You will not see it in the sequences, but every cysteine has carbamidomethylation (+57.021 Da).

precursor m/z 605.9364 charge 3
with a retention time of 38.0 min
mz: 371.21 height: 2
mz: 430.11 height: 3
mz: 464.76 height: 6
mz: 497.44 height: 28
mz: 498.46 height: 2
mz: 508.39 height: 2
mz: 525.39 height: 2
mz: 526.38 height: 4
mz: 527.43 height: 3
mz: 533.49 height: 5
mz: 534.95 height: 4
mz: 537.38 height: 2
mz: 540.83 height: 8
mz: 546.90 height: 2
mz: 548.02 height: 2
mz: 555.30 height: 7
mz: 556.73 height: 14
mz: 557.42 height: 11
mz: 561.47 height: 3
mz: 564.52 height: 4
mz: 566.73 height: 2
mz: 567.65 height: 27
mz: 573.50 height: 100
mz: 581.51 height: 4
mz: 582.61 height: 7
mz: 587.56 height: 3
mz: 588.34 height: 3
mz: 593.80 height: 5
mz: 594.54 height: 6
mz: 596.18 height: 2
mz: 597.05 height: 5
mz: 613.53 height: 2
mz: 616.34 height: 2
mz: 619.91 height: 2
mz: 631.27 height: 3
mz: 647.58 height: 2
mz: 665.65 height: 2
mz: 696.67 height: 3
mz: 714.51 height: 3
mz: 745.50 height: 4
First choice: [-17.0265]-QQSPS[+79.9663]PIRHS[+79.9663]PSPVR (75%); alternatively [-17.0265]-QQS[+79.9663]PSPIRHS[+79.9663]PSPVR (10%); alternatively [-17.0265]-QQS[+79.9663]PS[+79.9663]PIRHSPSPVR (5%)
Source protein: Titin (Ttn, A2ASS6); Residues: 279-293; Species: Mus musculus; Precursor neutral mass: 1814.787 Da
What each peak is for the leading candidate: 497.44 y12^3, 555.30 y5, 573.50 prec-H3PO4^3

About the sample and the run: Species: Mus musculus. The sample: material: heart; extract: phosphopeptide enrichment (Fe-IMAC); method: LTQ Orbitrap Velos, CID ion trap MS/MS. Digestion enzyme: trypsin. The data were collected using CID fragmentation. Expect fragment mass errors of up to 0.5 m/z.